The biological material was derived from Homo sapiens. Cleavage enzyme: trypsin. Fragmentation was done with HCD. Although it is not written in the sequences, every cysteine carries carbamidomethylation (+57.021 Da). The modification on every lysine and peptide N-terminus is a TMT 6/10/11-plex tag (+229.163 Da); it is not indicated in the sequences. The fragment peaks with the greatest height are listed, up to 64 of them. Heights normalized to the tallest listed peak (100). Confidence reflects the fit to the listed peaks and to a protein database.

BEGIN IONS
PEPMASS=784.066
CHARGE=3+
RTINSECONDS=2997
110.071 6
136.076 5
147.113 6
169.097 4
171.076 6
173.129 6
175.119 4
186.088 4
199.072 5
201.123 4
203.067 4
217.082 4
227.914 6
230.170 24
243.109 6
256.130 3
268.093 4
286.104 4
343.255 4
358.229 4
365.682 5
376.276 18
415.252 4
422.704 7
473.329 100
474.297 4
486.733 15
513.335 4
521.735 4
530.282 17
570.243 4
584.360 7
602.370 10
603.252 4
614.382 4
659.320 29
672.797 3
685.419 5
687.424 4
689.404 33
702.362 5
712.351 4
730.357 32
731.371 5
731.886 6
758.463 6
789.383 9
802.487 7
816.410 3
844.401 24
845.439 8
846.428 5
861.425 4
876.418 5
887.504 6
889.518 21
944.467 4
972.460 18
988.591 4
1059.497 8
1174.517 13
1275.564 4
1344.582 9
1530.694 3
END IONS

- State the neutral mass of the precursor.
  By the relation M = (m/z − 1.00728) × 3, M is 2349.176 Da.

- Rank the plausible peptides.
  ANDEANQSDTSVSLSEPK (prob. 99%)

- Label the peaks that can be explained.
  473.329 y2, 689.404 y4, 730.357 b5, 659.320 b4, 844.401 b6, 230.170 cleaved tag, 889.518 y6, 376.276 y1, 972.460 b7, 530.282 b3, 1174.517 b9, 602.370 y3, 1344.582 b11-H2O, 1059.497 b8, 802.487 y5, 584.360 y3-H2O, 173.129 internal SL-CO, 243.109 internal NQ, 199.072 internal DT-H2O, 702.362 a5, 846.428 y14++, 1275.564 b10, 944.467 a7, 186.088 internal AN, 712.351 b5-H2O, 203.067 internal SD, 217.082 internal DT, 201.123 internal SL, 415.252 b2, 988.591 y7, 1530.694 b13-H2O, 816.410 a6